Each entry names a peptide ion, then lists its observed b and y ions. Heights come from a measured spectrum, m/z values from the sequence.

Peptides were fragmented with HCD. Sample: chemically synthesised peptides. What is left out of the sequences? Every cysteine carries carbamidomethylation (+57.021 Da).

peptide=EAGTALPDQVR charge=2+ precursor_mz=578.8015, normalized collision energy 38
BEGIN PEAKS
175.119 <16> = y1
201.087 <5> = b2
258.108 <2> = b3
274.187 <3> = y2
307.666 <7> = y5²⁺
359.156 <2> = b4
402.246 <32> = y3
517.273 <6> = y4
614.326 <100> = y5
727.410 <25> = y6
798.447 <23> = y7
899.495 <5> = y8
956.516 <13> = y9
END PEAKS

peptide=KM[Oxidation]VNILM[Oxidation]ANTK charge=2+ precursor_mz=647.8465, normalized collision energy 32
BEGIN PEAKS
147.113 <72> = y1
248.160 <66> = y2
276.138 <55> = b2
362.203 <45> = y3
375.206 <28> = b3
431.730 <10> = b7²⁺
433.241 <66> = y4
489.249 <7> = b4
580.276 <52> = y5
602.333 <48> = b5
693.360 <93> = y6
715.417 <28> = b6
806.444 <38> = y7
862.453 <14> = b7
920.487 <76> = y8
933.490 <10> = b8
1019.555 <100> = y9
1047.533 <10> = b9
1148.580 <7> = b10
1166.591 <28> = y10
END PEAKS

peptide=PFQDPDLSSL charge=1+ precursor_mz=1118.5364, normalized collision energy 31
BEGIN PEAKS
219.134 <5> = y2
245.128 <32> = b2
373.187 <38> = b3
419.250 <4> = y4
488.214 <100> = b4
585.267 <4> = b5
631.330 <57> = y6
700.294 <24> = b6
746.357 <7> = y7
813.378 <29> = b7
900.410 <15> = b8
END PEAKS

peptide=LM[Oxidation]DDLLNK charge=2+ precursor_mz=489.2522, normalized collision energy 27
BEGIN PEAKS
147.113 <11> = y1
261.127 <20> = b2
261.156 <26> = y2
374.240 <11> = y3
376.154 <5> = b3
432.710 <19> = y7²⁺
487.324 <11> = y4
491.181 <11> = b4
602.351 <10> = y5
604.265 <11> = b5
717.378 <100> = y6
831.392 <1> = b7
864.413 <51> = y7
END PEAKS

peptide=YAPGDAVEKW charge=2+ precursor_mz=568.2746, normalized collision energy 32
BEGIN PEAKS
205.097 <18> = y1
235.108 <15> = b2
333.192 <11> = y2
451.224 <100> = y8²⁺
462.235 <8> = y3
486.743 <3> = y9²⁺
561.303 <7> = y4
632.340 <6> = y5
747.367 <6> = y6
804.389 <21> = y7
901.441 <37> = y8
972.479 <2> = y9
END PEAKS

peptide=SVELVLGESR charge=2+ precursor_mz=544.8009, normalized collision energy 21
BEGIN PEAKS
175.119 <3> = y1
187.108 <34> = b2
262.151 <12> = y2
316.150 <55> = b3
391.194 <10> = y3
429.234 <47> = b4
448.215 <100> = y4
451.751 <13> = y8²⁺
528.303 <46> = b5
561.299 <99> = y5
641.387 <31> = b6
660.367 <59> = y6
698.408 <6> = b7
773.452 <33> = y7
827.451 <4> = b8
902.494 <53> = y8
END PEAKS

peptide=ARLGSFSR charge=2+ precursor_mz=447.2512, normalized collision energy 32
BEGIN PEAKS
175.119 <38> = y1
228.146 <14> = b2
262.151 <5> = y2
409.219 <7> = y3
411.733 <5> = y7²⁺
485.283 <15> = b5
496.251 <15> = y4
553.273 <61> = y5
632.352 <30> = b6
666.357 <100> = y6
719.383 <23> = b7
END PEAKS

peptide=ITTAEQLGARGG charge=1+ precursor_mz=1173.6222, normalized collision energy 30
BEGIN PEAKS
360.199 <12> = y4
417.220 <13> = y5
516.266 <16> = b5
530.305 <18> = y6
644.325 <45> = b6
658.363 <100> = y7
757.409 <14> = b7
787.406 <10> = y8
858.443 <16> = y9
885.468 <17> = b9
959.490 <14> = y10
1041.569 <39> = b10
1098.590 <12> = b11
END PEAKS